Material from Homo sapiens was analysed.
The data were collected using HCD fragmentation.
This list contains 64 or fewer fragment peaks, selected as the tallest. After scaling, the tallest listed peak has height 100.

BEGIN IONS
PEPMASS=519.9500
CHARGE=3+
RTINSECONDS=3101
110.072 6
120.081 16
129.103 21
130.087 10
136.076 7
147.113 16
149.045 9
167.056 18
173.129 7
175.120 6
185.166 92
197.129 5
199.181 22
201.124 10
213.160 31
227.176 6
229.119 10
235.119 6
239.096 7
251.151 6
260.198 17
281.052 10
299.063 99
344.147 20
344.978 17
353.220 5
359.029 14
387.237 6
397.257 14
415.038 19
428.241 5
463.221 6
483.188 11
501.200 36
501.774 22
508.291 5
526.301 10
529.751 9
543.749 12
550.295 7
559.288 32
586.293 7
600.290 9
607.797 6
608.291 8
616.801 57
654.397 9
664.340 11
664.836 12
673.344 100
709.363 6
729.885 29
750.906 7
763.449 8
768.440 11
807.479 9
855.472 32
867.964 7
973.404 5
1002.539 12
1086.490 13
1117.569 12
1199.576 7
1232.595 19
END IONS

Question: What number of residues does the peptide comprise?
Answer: The peptide is 13 residues long.

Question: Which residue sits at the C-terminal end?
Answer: Lysine [K].

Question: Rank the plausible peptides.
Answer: VLIDDFSNKEHLK
Match probability: 99%

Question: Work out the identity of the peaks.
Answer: y11^2 at 673.344 | a2 at 185.166 | y10^2 at 616.801 | y9^2 at 559.288 | y7 at 855.472 | b2 at 213.160 | y12^2 at 729.885 | y8^2 at 501.774 | internal LI-CO at 199.181 | y1-H2O at 129.103 | internal IDD at 344.147 | y10 at 1232.595 | y2 at 260.198 | y1 at 147.113 | imm. F at 120.081 | y3 at 397.257 | y11-NH3^2 at 664.836 | y9 at 1117.569 | y8 at 1002.539 | y11-H2O^2 at 664.340 | y6 at 768.440 | y4 at 526.301 | internal ID-CO at 201.124 | internal ID at 229.119 | y1-NH3 at 130.087 | y5 at 654.397 | y10-NH3^2 at 608.291 | imm. H at 110.072 | internal HL at 251.151 | internal LI at 227.176 | y10-H2O^2 at 607.797 | y4-H2O at 508.291 | y7^2 at 428.241

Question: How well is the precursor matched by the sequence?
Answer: Referenced to the computed m/z of 519.9472, the error is +5.3 ppm.

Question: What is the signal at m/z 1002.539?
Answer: Assignment for m/z 1002.539: y8, i.e. the last 8 residues (FSNKEHLK), charge 1+.

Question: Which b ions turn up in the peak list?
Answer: b2.